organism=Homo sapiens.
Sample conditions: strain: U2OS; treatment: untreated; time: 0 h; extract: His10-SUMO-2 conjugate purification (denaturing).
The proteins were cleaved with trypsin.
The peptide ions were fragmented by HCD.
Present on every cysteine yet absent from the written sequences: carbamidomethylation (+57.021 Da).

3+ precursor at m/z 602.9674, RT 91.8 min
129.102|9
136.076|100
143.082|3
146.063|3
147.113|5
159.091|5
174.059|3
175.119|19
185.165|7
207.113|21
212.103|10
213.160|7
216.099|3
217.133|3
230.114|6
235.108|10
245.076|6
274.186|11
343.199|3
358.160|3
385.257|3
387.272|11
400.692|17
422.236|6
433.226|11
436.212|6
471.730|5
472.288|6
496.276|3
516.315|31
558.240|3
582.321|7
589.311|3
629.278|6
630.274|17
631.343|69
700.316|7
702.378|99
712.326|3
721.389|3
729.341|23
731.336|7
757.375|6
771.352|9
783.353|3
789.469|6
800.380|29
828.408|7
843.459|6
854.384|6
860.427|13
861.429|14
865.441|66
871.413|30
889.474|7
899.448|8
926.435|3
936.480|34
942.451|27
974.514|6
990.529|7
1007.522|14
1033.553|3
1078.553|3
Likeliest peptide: (+43.01)-KAEEEVAAAYADELVR
Match confidence: 0.99
Molecular formula: C77H123N21O29
Mass error: +0.4 ppm
Bond coverage: 11 of 15
From protein: E3 ubiquitin-protein ligase RNF216 (RNF216, Q9NWF9)
Protein positions: 589-604
Species: Homo sapiens
Annotation: 136.076: imm. Y | 143.082: internal-AA | 175.119: y(1) | 185.165: internal-LV-CO | 207.113: internal-AY-CO | 213.160: internal-LV | 235.108: internal-AY | 245.076: internal-DE | 274.186: y(2) | 358.160: internal-EEV | 387.272: y(3) | 400.692: b(7)(2+) | 433.226: y(7)(2+) | 436.212: b(8)(2+) | 471.730: b(9)(2+) | 516.315: y(4) | 589.311: y(11)(2+) | 630.274: b(5) | 631.343: y(5) | 702.378: y(6) | 729.341: b(6) | 783.353: b(7)-NH3 | 800.380: b(7) | 854.384: b(8)-NH3 | 865.441: y(7) | 871.413: b(8) | 936.480: y(8) | 942.451: b(9) | 1007.522: y(9) | 1078.553: y(10)